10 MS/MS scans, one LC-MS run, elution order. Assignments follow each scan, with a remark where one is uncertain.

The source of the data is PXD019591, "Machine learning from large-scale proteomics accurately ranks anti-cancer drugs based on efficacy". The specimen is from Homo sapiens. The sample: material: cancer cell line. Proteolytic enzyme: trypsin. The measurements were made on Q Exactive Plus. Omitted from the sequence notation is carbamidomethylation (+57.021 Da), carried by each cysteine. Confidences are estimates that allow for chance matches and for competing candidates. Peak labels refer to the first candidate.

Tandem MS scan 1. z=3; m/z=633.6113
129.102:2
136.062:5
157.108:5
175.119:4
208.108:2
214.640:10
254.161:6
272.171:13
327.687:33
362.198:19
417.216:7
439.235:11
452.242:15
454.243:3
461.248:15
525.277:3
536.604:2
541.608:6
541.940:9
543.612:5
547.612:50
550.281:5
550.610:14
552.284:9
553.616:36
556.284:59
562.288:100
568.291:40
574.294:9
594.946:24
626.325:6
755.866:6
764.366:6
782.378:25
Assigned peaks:
y1 +R: 175.12
y2 +P: 272.17
y3(2+) +R: 214.64
y5(2+) +PE: 327.69
b2 +RP: 254.16
b4 +AE: 454.24
b5 +A: 525.28
b6 +T: 626.33
y1-18: 157.11
y6-98(2+): 362.20
y8-98(2+): 461.25
b8-98: 782.38
What it could be: {"RPAEATSS(ph)PTS(ph)PERPR": "favoured, 80%", "RPAEATS(ph)SPTS(ph)PERPR": "outside chance, 10%"}
The doubt is over which residue is modified.
Observed mass: 1897.812 Da

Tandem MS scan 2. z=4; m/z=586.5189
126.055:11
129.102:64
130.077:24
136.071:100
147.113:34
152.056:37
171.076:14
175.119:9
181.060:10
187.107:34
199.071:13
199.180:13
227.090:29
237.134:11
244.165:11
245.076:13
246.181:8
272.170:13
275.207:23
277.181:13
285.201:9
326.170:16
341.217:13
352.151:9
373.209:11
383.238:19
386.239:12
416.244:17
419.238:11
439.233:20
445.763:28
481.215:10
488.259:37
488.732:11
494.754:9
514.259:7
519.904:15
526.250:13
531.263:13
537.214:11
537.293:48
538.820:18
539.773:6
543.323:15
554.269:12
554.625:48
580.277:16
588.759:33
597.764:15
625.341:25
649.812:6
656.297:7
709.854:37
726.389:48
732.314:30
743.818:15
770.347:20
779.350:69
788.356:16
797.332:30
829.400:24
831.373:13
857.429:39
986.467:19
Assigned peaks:
y1 +K: 147.11
y2 +V: 246.18
y3 +H: 383.24
y5 +NQ: 625.34
y6 +T: 726.39
y7 +M: 857.43
y8 +E: 986.47
b2 +RK: 285.20
b11(2+): 597.76
b13(2+) +YE: 743.82
y1-18: 129.10
b8-18(2+): 481.22
b11-18(2+): 588.76
What it could be: {"RKS(ph)QVNGEAGSYEMTNQHVK": "uncertain, 40%", "RKSQVNGEAGS(ph)YEMTNQHVK": "outside chance, 35%", "RKSQVNGEAGSY(ph)EMTNQHVK": "outside chance, 15%"}
The doubt is over which residue is modified.
Observed mass: 2342.046 Da

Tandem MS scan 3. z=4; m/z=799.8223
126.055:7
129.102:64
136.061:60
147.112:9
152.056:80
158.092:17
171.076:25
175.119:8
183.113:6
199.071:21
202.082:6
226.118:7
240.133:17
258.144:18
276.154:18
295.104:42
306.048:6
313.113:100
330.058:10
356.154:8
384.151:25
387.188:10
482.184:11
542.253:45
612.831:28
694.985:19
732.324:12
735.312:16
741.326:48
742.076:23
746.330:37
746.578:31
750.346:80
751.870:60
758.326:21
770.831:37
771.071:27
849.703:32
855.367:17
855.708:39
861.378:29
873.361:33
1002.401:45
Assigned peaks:
y1 +K: 147.11
y2 +E: 276.15
y4 +HE: 542.25
y6 +TD: 758.33
y7 +D: 873.36
y8 +E: 1002.40
y1-18: 129.10
y2-18: 258.14
y3-18: 387.19
b2-17: 199.07
b3-17: 313.11
b4-17: 384.15
What it could be: {"QSNAS(ph)SDVEVEEKETSVS(ph)KEDTDHEEK": "outside chance, 10%", "QSNAS(ph)SDVEVEEKETS(ph)VSKEDTDHEEK": "outside chance, 10%", "QSNASS(ph)DVEVEEKETSVS(ph)KEDTDHEEK": "outside chance, 10%", "QSNASS(ph)DVEVEEKETS(ph)VSKEDTDHEEK": "outside chance, 10%"}
The doubt is over which residue is modified.
Observed mass: 3195.260 Da

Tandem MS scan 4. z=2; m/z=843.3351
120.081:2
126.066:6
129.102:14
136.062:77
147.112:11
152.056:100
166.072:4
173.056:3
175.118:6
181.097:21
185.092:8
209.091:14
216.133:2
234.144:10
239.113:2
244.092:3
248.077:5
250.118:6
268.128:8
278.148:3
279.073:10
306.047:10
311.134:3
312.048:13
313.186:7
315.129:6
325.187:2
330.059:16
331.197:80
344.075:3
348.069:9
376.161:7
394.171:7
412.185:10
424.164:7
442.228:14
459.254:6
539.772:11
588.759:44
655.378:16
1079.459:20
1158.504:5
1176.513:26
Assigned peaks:
y1 +K: 147.11
y2 +S: 234.14
y3 +P: 331.20
y4 +Q: 459.25
y6 +PV: 655.38
y9 +PCS(ph): 1079.46
y10 +P: 1176.51
y10(2+): 588.76
y1-18: 129.10
y2-18: 216.13
y3-18: 313.19
y4-17: 442.23
y10-18: 1158.50
y10-98(2+): 539.77
b4-98: 311.13
b5-98: 412.19
internal PS: 185.09
internal PVQ: 325.19
What it could be: {"GSS(ph)PTPPCS(ph)PVQPSK": "favoured, 80%", "GS(ph)SPTPPCS(ph)PVQPSK": "outside chance, 10%", "GSSPT(ph)PPCS(ph)PVQPSK": "outside chance, 5%"}
The doubt is over which residue is modified.
Observed mass: 1684.656 Da

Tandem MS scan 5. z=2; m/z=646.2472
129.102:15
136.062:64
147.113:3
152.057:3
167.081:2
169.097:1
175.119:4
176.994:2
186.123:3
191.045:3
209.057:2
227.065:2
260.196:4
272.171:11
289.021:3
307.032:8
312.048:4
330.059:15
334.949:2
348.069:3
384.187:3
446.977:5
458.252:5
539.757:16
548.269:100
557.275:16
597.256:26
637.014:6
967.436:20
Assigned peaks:
y1 +R: 175.12
y2 +P: 272.17
y3 +W: 458.25
b2 +KG: 186.12
b2-17: 169.10
b4-98: 384.19
precursor-98(2+): 597.26
What it could be: {"KGES(ph)GQS(ph)WPR": "secure, 99%"}
PTMs: phosphorylation on S4 and phosphorylation on S7; Elemental formula: C48H76N16O22P2; Precursor mass error: +0.2 ppm; Bonds covered: 4 of 9; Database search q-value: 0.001; Observed mass: 1290.480 Da

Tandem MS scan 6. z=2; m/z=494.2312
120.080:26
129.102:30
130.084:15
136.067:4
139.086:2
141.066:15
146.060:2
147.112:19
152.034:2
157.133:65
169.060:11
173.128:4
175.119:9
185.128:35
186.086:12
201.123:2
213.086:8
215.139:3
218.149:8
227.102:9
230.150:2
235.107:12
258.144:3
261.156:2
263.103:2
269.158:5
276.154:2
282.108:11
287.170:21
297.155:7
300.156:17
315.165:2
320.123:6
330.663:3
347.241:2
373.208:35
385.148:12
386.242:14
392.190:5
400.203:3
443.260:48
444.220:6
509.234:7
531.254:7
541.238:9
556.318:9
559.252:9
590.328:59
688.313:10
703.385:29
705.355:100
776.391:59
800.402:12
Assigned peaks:
y1 +K: 147.11
y2 +A: 218.15
y3 +S(ph): 385.15
y5 +GV: 541.24
y6 +F: 688.31
b2 +LA: 185.13
b3 +D: 300.16
y1-18: 129.10
y1-17: 130.08
y2-17: 201.12
y3-98: 287.17
y4-98: 386.24
y5-98: 443.26
y6-98: 590.33
y7-98: 705.36
y8-98: 776.39
a2: 157.13
internal DF-28: 235.11
internal DF: 263.10
internal DFG: 320.12
imm. F: 120.08
What it could be: {"LADFGVS(ph)AK": "secure, 99%"}
PTMs: phosphorylation on S7; Elemental formula: C41H67N10O16P; Precursor mass error: +0.4 ppm; Bonds covered: 6 of 8; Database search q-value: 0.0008; Observed mass: 986.448 Da

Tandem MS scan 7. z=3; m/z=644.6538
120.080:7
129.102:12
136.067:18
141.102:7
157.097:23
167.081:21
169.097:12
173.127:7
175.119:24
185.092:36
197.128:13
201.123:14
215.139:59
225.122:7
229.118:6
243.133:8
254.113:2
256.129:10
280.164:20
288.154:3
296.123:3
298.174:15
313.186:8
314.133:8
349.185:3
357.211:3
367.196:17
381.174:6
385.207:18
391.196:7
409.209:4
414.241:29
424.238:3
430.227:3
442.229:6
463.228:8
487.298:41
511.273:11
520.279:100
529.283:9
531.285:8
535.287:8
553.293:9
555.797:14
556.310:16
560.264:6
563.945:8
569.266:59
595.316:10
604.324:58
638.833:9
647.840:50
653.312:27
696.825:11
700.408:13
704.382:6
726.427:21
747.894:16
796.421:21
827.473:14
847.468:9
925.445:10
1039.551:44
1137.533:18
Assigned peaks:
y1 +R: 175.12
y4 +PSK: 487.30
y8: 925.45
y8(2+): 463.23
y10 +PD: 1137.53
y10(2+): 569.27
y12(2+) +PA: 653.31
y13(2+) +S: 696.83
y16(3+) +PSL: 563.95
b2 +EL: 243.13
y7-98: 726.43
y8-98: 827.47
y8-98(2+): 414.24
y10-98: 1039.55
y10-98(2+): 520.28
y10-18(2+): 560.26
y11-98(2+): 555.80
y12-98(2+): 604.32
y13-98(2+): 647.84
y14-98(2+): 704.38
y15-98(2+): 747.89
y16-98(2+): 796.42
b2-18: 225.12
b4-18: 409.21
a2: 215.14
internal PA-28: 141.10
internal PS-28: 157.10
internal PS-18: 167.08
internal PA: 169.10
internal SL-28: 173.13
internal PS: 185.09
internal SL: 201.12
internal SPA: 256.13
internal LPS-18: 280.16
internal SLS: 288.15
internal PDT-18: 296.12
internal LPS: 298.17
internal PSK: 313.19
internal PDT: 314.13
internal PAPD: 381.17
internal PSLS: 385.21
internal PSLSPA: 553.29
What it could be: {"ELPSLSPAPDTGLS(ph)PSKR": "secure, 99%"}
PTMs: phosphorylation on S14; Elemental formula: C80H135N22O31P; Precursor mass error: -0.3 ppm; Bonds covered: 7 of 17; Observed mass: 1930.940 Da

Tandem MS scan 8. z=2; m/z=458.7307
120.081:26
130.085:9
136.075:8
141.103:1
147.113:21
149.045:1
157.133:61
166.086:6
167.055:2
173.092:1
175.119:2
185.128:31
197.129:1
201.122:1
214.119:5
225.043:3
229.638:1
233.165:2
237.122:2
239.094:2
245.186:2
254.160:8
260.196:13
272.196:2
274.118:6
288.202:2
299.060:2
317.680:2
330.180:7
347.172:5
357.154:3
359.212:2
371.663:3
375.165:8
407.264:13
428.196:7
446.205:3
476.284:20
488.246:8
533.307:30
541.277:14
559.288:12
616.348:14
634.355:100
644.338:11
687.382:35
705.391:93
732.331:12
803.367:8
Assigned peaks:
y1 +K: 147.11
y2 +L: 260.20
y3 +F: 407.26
y6 +TGS(ph): 732.33
y7 +A: 803.37
b2 +IA: 185.13
y1-17: 130.09
y4-98: 476.28
y5-98: 533.31
y6-98: 634.36
y6-98(2+): 317.68
y7-98: 705.39
b6-98: 559.29
a2: 157.13
internal AT: 173.09
imm. F: 120.08
What it could be: {"IATGS(ph)FLK": "secure, 98%"}
PTMs: phosphorylation on S5; Elemental formula: C39H66N9O14P; Precursor mass error: +0.2 ppm; Bonds covered: 5 of 7; Observed mass: 915.447 Da

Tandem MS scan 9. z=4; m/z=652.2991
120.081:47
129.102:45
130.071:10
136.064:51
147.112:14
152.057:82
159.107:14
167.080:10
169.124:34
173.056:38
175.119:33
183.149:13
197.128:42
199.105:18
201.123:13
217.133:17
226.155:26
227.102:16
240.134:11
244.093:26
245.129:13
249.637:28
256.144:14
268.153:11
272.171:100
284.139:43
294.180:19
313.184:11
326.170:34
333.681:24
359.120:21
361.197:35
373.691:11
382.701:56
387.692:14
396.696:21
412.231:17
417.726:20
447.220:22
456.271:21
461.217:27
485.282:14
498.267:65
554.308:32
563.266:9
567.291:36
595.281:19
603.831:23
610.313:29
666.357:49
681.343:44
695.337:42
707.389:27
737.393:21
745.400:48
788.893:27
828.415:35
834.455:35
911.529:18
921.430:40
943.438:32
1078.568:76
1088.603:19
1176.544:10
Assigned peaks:
y1 +R: 175.12
y2 +P: 272.17
y4 +PE: 498.27
y4(2+): 249.64
y10: 1176.54
b2 +KP: 226.16
b3 +S: 313.18
y5-98: 567.29
y6-98: 666.36
y6-98(2+): 333.68
y7-98: 737.39
y8-98: 834.46
y8-98(2+): 417.73
y10-98: 1078.57
y11-98(2+): 603.83
y13-98(2+): 745.40
b5-18(2+): 240.13
b7-98: 695.34
b8-98(2+): 396.70
b9-98: 921.43
b9-98(2+): 461.22
b14-98(2+): 788.89
internal PF-28: 217.13
internal PE: 227.10
internal PF: 245.13
internal PW-28: 256.14
internal PW: 284.14
internal PWK: 412.23
imm. F: 120.08
What it could be: {"KPSPSES(ph)PEPWKPFPAVS(ph)PEPR": "favoured, 65%", "KPSPS(ph)ESPEPWKPFPAVS(ph)PEPR": "outside chance, 25%", "KPS(ph)PSESPEPWKPFPAVS(ph)PEPR": "outside chance, 10%"}
The doubt is over which residue is modified.
Observed mass: 2605.167 Da

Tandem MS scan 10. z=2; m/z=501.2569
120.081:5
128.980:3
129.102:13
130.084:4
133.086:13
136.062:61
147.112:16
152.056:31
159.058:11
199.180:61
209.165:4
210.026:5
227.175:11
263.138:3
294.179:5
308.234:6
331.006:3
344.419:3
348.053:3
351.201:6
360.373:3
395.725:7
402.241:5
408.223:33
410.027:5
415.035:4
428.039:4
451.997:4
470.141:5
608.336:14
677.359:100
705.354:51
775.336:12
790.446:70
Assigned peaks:
y1 +K: 147.11
y2 +F: 294.18
y3 +G: 351.20
y4 +G: 408.22
y6 +SL: 608.34
y7 +S(ph): 775.34
b2 +LL: 227.18
y1-18: 129.10
y1-17: 130.08
y7-98: 677.36
y8-98: 790.45
y8-98(2+): 395.73
b2-18: 209.17
a2: 199.18
imm. F: 120.08
What it could be: {"LLS(ph)SLGGFK": "secure, 98%"}
PTMs: phosphorylation on S3; Elemental formula: C43H73N10O15P; Precursor mass error: -0.2 ppm; Bonds covered: 6 of 8; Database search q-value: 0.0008; Observed mass: 1000.499 Da